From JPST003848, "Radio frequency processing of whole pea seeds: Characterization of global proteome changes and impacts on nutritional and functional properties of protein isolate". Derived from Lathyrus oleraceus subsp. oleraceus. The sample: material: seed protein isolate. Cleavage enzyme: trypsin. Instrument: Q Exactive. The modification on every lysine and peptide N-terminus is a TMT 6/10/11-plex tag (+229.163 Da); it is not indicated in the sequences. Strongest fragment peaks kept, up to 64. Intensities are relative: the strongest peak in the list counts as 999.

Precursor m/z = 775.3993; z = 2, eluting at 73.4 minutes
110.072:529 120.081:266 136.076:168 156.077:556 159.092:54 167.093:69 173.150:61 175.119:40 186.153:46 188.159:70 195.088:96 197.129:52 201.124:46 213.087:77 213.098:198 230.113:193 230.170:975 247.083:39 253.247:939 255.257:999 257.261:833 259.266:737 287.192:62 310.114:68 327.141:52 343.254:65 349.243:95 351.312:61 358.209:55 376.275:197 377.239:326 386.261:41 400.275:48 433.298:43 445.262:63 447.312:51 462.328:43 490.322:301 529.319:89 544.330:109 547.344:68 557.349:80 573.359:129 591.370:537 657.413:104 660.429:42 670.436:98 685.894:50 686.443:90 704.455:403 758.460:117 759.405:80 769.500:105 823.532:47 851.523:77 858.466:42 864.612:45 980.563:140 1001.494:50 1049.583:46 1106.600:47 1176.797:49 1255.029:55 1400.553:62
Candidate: FLTLFENENGH
Posterior probability: 99%
Mods: only the fixed ones
Molecular formula: C68[13C]4H105N16[15N]O21
Theoretical neutral mass: 1548.7775 Da
Precursor error: +4.2 ppm
Explained intensity: 43%
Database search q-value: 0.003
Residues the ladder does not order: N7-E8
Fragment ions: 156.077 y1; 213.098 y2; 327.141 y3; 377.239 b1; 490.322 b2; 591.370 b3; 704.455 b4; 851.523 b5; 980.563 b6; 195.088 y2-H2O; 310.114 y3-NH3; 573.359 b3-H2O; 686.443 b4-H2O; 349.243 a1; 462.328 a2; 823.532 a5; 110.072 immonium H; 120.081 immonium F; 230.170 cleaved tag